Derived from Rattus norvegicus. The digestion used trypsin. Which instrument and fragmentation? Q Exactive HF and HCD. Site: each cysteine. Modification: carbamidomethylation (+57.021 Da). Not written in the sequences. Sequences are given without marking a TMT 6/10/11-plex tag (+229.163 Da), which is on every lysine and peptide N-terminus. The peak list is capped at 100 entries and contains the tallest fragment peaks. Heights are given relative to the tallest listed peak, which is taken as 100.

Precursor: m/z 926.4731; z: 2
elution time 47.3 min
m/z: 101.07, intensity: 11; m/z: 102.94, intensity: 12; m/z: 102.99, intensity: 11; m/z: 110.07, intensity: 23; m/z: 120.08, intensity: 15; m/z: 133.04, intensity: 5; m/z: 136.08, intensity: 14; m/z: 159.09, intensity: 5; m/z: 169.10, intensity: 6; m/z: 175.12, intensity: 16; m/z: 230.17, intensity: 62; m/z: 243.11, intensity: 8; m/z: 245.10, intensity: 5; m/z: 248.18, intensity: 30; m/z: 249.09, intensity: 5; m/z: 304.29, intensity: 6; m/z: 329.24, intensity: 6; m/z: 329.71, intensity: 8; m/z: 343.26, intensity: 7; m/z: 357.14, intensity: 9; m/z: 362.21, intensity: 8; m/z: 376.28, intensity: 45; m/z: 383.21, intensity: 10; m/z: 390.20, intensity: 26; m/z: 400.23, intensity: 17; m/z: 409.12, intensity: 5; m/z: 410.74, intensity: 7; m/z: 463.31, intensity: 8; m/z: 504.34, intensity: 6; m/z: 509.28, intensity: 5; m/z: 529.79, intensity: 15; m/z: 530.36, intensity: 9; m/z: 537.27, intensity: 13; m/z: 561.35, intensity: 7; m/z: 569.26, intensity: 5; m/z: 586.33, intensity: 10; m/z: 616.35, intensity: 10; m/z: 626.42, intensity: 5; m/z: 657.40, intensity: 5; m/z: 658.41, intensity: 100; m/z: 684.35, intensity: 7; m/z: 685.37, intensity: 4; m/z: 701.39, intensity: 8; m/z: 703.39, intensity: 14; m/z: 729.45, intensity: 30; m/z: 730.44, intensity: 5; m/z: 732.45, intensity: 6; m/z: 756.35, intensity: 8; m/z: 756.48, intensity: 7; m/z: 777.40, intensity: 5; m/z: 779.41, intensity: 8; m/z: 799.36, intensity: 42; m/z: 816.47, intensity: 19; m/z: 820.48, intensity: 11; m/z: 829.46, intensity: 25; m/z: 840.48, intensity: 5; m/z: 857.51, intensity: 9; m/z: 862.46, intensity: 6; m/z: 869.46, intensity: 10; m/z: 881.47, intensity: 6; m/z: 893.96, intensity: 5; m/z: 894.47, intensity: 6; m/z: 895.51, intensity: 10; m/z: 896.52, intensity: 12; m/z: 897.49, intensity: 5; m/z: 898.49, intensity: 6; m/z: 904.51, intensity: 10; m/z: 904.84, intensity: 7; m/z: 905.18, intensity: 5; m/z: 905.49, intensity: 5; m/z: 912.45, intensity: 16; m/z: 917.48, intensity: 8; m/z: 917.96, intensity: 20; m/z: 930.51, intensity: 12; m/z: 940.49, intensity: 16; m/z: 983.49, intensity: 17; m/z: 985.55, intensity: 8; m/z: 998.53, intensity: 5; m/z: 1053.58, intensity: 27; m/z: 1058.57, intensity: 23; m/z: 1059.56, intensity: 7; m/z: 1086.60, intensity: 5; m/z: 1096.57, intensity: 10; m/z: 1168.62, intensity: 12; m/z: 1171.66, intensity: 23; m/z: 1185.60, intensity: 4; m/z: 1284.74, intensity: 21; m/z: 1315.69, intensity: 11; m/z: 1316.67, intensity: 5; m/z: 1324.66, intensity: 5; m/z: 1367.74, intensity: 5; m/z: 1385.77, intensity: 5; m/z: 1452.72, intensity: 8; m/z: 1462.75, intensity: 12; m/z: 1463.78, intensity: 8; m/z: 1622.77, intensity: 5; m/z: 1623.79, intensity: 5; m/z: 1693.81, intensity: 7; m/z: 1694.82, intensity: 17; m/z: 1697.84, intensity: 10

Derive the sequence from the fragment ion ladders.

The precursor sits at m/z 926.4731 with charge 2+, so the neutral mass is 1850.932 Da.

The y-ion series, read from the C-terminus, with a start of 19.018 (water plus a proton):
y1 175.12: +156.10 = R
y? 400.23: +225.11 = a gap that may be P + Q (this step gives no order)
y? 869.46: +469.23 = residues not identified by this step
y? 940.49: +71.03 = A
y? 1053.58: +113.09 = L/I
y? 1168.62: +115.04 = D
y? 1315.69: +147.07 = F
y? 1462.75: +147.06 = F
Delta (MH+ - last y): 389.19 = C(+57.02) with the terminal +229.16

With a proton (1.007) as the starting point, the b ladder from the N-terminus reads:
b1 390.20: +389.19 = C(+57.02) with the terminal +229.16
b2 537.27: +147.07 = F
b3 684.35: +147.08 = F
b4 799.36: +115.01 = D
b5 912.45: +113.09 = L/I
b6 983.49: +71.04 = A
b7 1096.57: +113.08 = L/I
b9 1324.66: +228.09 = a gap that may be M + P, or N + N (this step gives no order)
b10 1452.72: +128.06 = Q

Sequence with mass gaps: CFFDLAL[228.09]Q[225.11]R. Mass does not tell L from I, so L stands for either.

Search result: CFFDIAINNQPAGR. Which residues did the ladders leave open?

228.09: NN, 228.086 by calculation
225.11: PAG, 225.111 by calculation
Calculated mass 1850.930 Da; observed 1850.932 Da.

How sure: 99%
Annotated peaks: 101.07 (Q immonium), 120.08 (F immonium), 133.04 (C(cam) immonium), 175.12 (y(1)), 230.17 (intact tag), 362.21 (a(1)), 383.21 (y(4)-NH3), 390.20 (b(1)), 400.23 (y(4)), 509.28 (a(2)), 537.27 (b(2)), 684.35 (b(3)), 799.36 (b(4)), 869.46 (y(8)), 912.45 (b(5)), 917.48 (precursor-H2O^2), 917.96 (precursor-NH3^2), 940.49 (y(9)), 983.49 (b(6)), 1053.58 (y(10)), 1096.57 (b(7)), 1168.62 (y(11)), 1315.69 (y(12)), 1324.66 (b(9)), 1452.72 (b(10)), 1462.75 (y(13))